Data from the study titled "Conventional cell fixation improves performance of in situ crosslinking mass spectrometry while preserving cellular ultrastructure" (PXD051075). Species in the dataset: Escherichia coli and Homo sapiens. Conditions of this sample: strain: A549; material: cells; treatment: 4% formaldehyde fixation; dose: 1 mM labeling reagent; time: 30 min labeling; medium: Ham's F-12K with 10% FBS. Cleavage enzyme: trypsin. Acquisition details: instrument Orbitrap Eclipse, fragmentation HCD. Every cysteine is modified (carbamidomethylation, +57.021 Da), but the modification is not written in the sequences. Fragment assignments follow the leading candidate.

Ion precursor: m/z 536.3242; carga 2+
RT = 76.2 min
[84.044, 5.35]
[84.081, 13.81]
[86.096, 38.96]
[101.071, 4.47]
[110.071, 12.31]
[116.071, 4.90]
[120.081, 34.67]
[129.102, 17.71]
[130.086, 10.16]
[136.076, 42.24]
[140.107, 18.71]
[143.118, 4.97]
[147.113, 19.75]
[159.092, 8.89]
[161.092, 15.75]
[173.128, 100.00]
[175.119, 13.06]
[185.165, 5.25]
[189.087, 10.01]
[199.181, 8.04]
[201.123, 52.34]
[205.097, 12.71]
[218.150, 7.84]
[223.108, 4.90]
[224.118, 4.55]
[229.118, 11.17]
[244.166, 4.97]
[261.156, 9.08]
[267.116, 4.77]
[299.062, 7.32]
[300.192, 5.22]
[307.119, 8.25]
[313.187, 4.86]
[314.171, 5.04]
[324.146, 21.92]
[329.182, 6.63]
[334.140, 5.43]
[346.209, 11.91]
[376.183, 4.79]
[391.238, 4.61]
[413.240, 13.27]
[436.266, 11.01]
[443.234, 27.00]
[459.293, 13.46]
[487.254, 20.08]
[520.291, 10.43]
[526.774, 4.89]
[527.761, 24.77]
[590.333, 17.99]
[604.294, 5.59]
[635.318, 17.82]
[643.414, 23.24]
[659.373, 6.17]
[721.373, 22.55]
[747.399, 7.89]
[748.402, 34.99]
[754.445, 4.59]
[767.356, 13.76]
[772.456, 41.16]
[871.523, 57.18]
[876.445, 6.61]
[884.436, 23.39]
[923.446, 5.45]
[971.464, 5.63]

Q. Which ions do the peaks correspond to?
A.
84.044 imm(E-H2O)
84.081 imm(K-NH3)
86.096 imm(L/I)
101.071 imm(Q)
129.102 y1-H2O
130.086 y1-NH3
147.113 y1
173.128 a2
201.123 b2
218.150 y2
229.118 internal VE
300.192 b3
313.187 internal IQA
314.171 internal EK[+56.0262]
329.182 y3-NH3
346.209 y3
413.240 internal VEK[+56.0262]
436.266 y7^2+
459.293 y4
643.414 y5
754.445 y6-H2O
772.456 y6
871.523 y7

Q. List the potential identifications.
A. SIVEK[+56.0262]IQAK
Reliability: good, 90%